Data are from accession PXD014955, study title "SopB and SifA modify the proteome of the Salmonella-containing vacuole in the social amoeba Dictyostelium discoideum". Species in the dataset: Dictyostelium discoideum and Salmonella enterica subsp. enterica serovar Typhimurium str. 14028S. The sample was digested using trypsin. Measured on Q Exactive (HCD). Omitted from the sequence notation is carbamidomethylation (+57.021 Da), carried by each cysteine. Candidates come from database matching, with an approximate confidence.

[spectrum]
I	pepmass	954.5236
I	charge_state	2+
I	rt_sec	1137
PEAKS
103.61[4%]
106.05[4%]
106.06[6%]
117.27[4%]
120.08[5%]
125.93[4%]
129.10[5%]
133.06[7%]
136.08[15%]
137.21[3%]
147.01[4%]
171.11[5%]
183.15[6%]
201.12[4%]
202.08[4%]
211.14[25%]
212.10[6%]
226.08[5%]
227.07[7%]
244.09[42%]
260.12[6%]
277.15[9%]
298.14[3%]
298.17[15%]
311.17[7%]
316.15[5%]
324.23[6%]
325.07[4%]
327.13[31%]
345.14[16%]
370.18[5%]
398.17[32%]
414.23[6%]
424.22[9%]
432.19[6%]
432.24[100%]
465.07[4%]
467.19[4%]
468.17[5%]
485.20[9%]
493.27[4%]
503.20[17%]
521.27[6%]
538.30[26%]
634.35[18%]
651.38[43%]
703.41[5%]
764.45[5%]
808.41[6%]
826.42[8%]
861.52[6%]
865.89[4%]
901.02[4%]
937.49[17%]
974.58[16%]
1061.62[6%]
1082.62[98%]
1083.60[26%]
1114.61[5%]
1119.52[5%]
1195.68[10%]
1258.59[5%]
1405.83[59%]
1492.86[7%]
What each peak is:
| m/z | ion |
|---|---|
| 432.24 | y4 |
| 1082.62 | y10 |
| 1195.68 | y11 |
| 1405.83 | y13 |
| 703.41 | y13++ |
| 1492.86 | y14 |
| 244.09 | b2 |
| 345.14 | b3 |
| 503.20 | b5 |
| 826.42 | b8 |
| 129.10 | y1-H2O |
| 414.23 | y4-H2O |
| 226.08 | b2-H2O |
| 227.07 | b2-NH3 |
| 327.13 | b3-H2O |
| 398.17 | b4-H2O |
| 485.20 | b5-H2O |
| 808.41 | b8-H2O |
| 183.15 | int PI-CO |
| 211.14 | int PI |
| 212.10 | int PN |
| 260.12 | int TAS |
| 298.17 | int SPI |
| 311.17 | int PNV |
| 324.23 | int PII |
| 538.30 | int PNVNL |
| 651.38 | int PNVNLI |
Match: DQTASPIIPNVNLIPSTK (90%)
Calculated mass: 1907.0364 Da
Precursor error: -2.0 ppm
Intensity explained: 70%
Bonds covered: 7 of 17
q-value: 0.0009
Observed mass: 1907.033 Da
Order not fixed by the main ion series: D1-Q2, P6-I7, P9-I14, P15-K18